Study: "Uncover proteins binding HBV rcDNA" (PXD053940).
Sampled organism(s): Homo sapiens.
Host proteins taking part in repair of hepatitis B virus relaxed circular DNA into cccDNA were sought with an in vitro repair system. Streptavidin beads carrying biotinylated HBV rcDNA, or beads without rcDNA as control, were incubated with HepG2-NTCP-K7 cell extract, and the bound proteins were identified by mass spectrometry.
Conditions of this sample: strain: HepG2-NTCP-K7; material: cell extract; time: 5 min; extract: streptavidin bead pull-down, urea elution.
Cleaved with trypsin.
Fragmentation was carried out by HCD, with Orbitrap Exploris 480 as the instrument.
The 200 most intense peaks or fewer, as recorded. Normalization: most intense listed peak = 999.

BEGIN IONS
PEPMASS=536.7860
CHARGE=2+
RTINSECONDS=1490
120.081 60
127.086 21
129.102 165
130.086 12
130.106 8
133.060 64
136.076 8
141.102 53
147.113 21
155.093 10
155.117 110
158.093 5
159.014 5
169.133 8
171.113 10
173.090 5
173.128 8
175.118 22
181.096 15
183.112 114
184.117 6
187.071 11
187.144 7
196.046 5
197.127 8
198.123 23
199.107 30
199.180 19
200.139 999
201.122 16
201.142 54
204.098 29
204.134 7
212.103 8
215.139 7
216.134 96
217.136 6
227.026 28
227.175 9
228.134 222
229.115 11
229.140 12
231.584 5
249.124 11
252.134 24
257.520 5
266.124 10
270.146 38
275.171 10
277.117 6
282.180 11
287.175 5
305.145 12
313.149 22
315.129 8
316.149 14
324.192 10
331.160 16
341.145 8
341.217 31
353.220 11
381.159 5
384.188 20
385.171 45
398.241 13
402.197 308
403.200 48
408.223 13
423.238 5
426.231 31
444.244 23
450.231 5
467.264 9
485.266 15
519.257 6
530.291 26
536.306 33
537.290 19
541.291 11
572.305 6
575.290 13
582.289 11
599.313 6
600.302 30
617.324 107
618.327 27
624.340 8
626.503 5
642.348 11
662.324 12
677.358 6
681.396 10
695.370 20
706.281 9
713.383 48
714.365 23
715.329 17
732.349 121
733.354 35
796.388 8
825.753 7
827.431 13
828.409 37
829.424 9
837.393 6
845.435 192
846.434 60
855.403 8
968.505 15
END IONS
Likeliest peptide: NILDSKPTAN (prob. 99%)
Modified residues: none | Calculated monoisotopic mass: 1071.5560 Da | Precursor error: +1.3 ppm | Backbone bonds with an ion: 8 of 9 | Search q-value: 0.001 | Protein: Coronin-1C (CORO1C, Q9ULV4) | Species: Homo sapiens | Observed mass: 1071.557 Da | Residues the ladder does not order: N1-I2
Fragment assignments: a2 at 200.14; y4 at 402.20; b2 at 228.13; y8 at 845.44; y7 at 732.35; y6 at 617.32; int. SK at 216.13; y1 at 133.06; y8 13C at 846.43; a2 13C at 201.14; y4 13C at 403.20; y4-NH3 at 385.17; int. PTA at 270.15; y8-NH3 at 828.41; y7 13C at 733.35; b3 at 341.22; b8-H2O++ at 426.23; y6-NH3 at 600.30; int. PT at 199.11; y2 at 204.10; y6 13C at 618.33; y5 at 530.29; int. PTA-H2O at 252.13; int. SK-H2O at 198.12; int. LDSK at 444.24; int. DSK-H2O at 313.15; y4-H2O at 384.19; int. IL-CO at 199.18; y7-NH3 at 715.33; int. DSK at 331.16; int. PT-H2O at 181.10; int. LDS at 316.15; int. KPTA at 398.24; y8-H2O at 827.43; y3 at 305.15; b2 13C at 229.14; y2-NH3 at 187.07; int. PT-CO at 171.11; b3-NH3 at 324.19; int. IL at 227.18; int. SK 13C at 217.14; y6-H2O at 599.31; int. TA at 173.09